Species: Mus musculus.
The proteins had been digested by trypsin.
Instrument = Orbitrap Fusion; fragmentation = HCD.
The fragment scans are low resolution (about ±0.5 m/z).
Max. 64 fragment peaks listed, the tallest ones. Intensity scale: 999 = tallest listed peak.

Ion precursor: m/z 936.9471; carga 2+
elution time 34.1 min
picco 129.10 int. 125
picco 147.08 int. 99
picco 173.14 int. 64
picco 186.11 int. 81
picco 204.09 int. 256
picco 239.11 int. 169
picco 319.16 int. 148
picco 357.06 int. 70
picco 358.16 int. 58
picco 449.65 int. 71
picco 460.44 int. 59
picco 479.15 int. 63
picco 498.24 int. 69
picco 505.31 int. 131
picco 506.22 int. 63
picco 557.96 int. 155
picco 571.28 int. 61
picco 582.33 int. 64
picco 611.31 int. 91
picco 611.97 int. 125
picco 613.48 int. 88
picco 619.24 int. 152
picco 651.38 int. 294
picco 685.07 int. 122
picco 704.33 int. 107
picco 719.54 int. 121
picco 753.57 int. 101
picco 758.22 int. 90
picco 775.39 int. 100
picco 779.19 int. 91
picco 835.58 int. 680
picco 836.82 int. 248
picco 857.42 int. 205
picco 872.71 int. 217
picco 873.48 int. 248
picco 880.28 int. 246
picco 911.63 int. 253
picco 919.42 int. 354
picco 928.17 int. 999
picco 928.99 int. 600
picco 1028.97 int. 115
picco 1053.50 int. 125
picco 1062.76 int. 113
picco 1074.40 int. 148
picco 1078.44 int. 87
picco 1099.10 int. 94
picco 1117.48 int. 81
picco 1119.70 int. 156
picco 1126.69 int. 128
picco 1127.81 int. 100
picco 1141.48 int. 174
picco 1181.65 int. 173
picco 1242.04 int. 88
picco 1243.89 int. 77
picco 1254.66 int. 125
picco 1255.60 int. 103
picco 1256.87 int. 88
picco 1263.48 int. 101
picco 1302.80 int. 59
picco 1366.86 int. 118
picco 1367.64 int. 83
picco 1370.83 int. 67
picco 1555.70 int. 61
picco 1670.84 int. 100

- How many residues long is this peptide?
  16 residues long.

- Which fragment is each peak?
  y1	147.08
y2	204.09
y3	319.16
y5	505.31
y6	619.24
y12^2+	704.33
b2	239.11
b7	880.28
b9	1141.48
b9^2+	571.28
b10	1254.66
b11^2+	685.07
b14^2+	835.58
y1-H2O	129.10
y2-H2O	186.11
precursor-H2O^2+	928.17
b10 isotope	1255.60

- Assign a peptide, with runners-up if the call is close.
  HTDLERQFNINADDGK
Est. probability: 0.99

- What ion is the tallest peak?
  m/z 928.17 is identified as precursor-H2O^2+, representing the whole peptide after loss of water.